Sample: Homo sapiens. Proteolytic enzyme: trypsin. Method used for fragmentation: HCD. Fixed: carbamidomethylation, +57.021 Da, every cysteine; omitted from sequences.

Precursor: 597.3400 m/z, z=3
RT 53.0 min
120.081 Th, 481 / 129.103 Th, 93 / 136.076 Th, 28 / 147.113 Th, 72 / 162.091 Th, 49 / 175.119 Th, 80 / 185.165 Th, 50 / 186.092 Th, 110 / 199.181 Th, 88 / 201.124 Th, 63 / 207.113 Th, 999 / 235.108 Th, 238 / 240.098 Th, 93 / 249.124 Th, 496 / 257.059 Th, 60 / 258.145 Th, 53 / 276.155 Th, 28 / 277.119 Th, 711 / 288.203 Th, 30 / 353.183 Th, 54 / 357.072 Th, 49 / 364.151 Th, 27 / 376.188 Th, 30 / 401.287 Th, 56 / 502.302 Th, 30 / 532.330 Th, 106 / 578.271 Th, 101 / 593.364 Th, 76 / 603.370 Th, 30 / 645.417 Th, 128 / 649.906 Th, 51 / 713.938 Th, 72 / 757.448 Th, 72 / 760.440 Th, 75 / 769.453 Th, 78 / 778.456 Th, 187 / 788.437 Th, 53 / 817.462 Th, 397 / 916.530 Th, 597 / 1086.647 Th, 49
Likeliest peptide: SFEQLVNLQKTLLEK 99%
Modified residues: none | Chemical formula: C81H136N20O25 | Precursor mass error: -0.2 ppm | Protein match: Chromodomain-helicase-DNA-binding protein 1-like (CHD1L, Q86WJ1) | Location: 591-605 | Precursor neutral mass: 1788.998 Da
Fragment ions:
120.081 imm. F
129.103 y1-H2O
147.113 y1
207.113 a2
235.108 b2
258.145 y2-H2O
276.155 y2
364.151 b3
593.364 y10^2+
603.370 y5
649.906 y11^2+
713.938 y12^2+
769.453 y13-H2O^2+
778.456 y13^2+
1086.647 y9